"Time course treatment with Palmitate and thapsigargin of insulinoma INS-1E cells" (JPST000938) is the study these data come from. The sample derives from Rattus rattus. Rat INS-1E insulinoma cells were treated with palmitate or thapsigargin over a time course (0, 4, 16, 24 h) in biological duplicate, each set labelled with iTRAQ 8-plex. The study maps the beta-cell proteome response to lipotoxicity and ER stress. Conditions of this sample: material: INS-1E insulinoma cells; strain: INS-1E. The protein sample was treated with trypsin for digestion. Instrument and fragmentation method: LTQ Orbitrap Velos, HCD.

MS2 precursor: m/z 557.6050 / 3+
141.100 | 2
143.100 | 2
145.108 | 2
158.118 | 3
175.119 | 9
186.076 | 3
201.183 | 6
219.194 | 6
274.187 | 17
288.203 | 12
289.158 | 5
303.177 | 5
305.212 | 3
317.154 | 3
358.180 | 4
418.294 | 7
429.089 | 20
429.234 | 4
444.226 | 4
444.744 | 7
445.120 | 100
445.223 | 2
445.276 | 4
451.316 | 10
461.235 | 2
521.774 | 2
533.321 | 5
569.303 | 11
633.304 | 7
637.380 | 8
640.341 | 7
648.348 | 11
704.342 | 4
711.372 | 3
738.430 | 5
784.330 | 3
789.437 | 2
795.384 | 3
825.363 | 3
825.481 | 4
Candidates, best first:
#1 [iTRAQ8plex]-IDDM[Oxidation]TAAPM[Oxidation]DVR (0.99)
Modified residues: an iTRAQ 8-plex tag on the N-terminus, oxidation on M4 and oxidation on M9 | Calculated mass: 1669.7958 Da | Mass error: -1.6 ppm | Matched intensity: 28% | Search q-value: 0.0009
Matched peaks: y2 (274.19); b3 (648.35); y5-CH4SO (569.30); y1 (175.12); y6-CH4SO (640.34); b1 (418.29); y5 (633.30); b2 (533.32); y6 (704.34); y5^2+ (317.15); y7-CH4SO (711.37); intact tag (305.21); b4 (795.38)